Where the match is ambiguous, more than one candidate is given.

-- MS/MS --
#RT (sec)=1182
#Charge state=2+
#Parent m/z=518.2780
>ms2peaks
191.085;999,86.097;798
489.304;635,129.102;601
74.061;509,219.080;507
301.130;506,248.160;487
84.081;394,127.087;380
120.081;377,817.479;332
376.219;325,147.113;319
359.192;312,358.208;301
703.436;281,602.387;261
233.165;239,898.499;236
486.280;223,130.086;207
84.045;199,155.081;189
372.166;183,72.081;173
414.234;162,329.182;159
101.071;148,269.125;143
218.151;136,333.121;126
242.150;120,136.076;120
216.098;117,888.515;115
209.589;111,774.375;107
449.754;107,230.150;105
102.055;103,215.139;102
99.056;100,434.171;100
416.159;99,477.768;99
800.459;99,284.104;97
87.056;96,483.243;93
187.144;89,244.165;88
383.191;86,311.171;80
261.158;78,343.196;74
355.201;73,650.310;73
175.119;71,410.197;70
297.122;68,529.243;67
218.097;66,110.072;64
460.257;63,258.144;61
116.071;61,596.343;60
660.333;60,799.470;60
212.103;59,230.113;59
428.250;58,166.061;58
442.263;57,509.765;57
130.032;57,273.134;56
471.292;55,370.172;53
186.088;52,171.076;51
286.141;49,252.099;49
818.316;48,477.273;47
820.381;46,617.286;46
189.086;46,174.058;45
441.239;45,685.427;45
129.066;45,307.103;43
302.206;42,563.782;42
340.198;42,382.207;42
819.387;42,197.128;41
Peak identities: 147.113 y(1); 248.160 y(2); 376.219 y(3); 489.304 y(4); 602.387 y(5); 703.436 y(6); 817.479 y(7); 888.515 y(8); 219.080 b(2); 333.121 b(3); 434.171 b(4); 660.333 b(6); 129.102 y(1)-H2O; 130.086 y(1)-NH3; 230.150 y(2)-H2O; 358.208 y(3)-H2O; 359.192 y(3)-NH3; 471.292 y(4)-H2O; 685.427 y(6)-H2O; 799.470 y(7)-H2O; 800.459 y(7)-NH3; 155.081 b(2)-CH4SO; 269.125 b(3)-CH4SO; 370.172 b(4)-CH4SO; 416.159 b(4)-H2O; 529.243 b(5)-H2O; 596.343 b(6)-CH4SO; 191.085 a(2); 486.280 precursor-CH4SO++; 509.765 precursor-NH3++; 186.088 internal-AN; 187.144 internal-TI-CO; 197.128 internal-TI-H2O; 212.103 internal-QT-H2O; 215.139 internal-TI; 216.098 internal-NT; 230.113 internal-QT; 242.150 internal-IQ; 311.171 internal-NTI-H2O; 329.182 internal-NTI; 343.196 internal-IQT; 442.263 internal-NTII; 74.061 Imm-T; 84.045 Imm-Q-NH3; 84.081 Imm-K-NH3; 86.097 Imm-L/I; 87.056 Imm-N; 101.071 Imm-Q
Possible sequences:
  M[Oxidation]ANTIIQTK (prob. 0.99)
Modifications: oxidation on M1 | Explained intensity: 66% | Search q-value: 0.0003 | Measured neutral mass: 1034.541 Da

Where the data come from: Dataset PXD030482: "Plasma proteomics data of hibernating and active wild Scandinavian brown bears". The specimen is from Ursus arctos arctos. Proteins were cut into peptides with trypsin. Instrument: Q Exactive HF (fragmentation by HCD).